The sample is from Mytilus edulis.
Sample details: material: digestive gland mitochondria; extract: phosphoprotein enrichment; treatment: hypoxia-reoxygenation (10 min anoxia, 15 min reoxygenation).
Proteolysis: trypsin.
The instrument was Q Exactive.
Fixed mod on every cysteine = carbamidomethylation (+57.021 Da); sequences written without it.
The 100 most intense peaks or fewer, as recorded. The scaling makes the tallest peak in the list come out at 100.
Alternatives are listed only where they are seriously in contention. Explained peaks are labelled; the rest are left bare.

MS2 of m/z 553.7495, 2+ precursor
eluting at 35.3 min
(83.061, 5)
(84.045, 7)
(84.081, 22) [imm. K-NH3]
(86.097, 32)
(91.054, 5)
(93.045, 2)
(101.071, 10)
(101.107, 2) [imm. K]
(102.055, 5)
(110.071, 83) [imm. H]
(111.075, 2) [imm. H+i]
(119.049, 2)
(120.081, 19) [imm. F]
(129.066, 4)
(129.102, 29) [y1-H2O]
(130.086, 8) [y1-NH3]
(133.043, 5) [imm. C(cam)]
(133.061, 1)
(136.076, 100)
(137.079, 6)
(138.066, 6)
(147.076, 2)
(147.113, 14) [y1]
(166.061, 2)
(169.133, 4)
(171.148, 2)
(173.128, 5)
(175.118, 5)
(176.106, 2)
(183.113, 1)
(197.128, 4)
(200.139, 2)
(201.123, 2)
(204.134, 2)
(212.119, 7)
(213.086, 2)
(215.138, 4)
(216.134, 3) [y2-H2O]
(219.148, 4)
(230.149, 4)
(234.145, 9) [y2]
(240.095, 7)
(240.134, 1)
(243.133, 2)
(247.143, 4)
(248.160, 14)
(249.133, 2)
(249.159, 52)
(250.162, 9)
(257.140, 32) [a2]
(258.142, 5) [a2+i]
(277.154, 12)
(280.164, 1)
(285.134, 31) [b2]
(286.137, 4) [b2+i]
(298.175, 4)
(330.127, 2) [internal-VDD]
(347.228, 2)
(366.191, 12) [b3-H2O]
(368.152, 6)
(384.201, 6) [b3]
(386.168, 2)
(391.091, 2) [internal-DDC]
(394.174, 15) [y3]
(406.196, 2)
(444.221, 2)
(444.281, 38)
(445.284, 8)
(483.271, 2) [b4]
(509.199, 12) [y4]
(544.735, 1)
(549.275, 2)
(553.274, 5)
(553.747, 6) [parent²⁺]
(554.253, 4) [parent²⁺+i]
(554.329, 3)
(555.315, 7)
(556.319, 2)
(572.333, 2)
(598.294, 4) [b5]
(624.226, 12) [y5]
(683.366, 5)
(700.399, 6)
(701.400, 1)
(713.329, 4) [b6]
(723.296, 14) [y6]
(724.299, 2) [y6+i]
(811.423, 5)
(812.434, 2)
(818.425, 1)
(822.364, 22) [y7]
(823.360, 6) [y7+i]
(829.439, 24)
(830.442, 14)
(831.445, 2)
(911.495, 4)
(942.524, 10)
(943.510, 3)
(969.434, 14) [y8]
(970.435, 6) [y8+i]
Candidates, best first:
- HFVVDDCSK - 99%
PTMs: only the fixed ones | Observed mass: 1105.484 Da | Order not shown by the fragments: none
Apparently also in the isolation window: YLEQQPVTK, 2+, precursor 553.30. Ions: y2 248.160, b2 277.154, y3 347.228, b3 406.196, y4 444.281, y6 700.399, y7 829.439, y8 942.524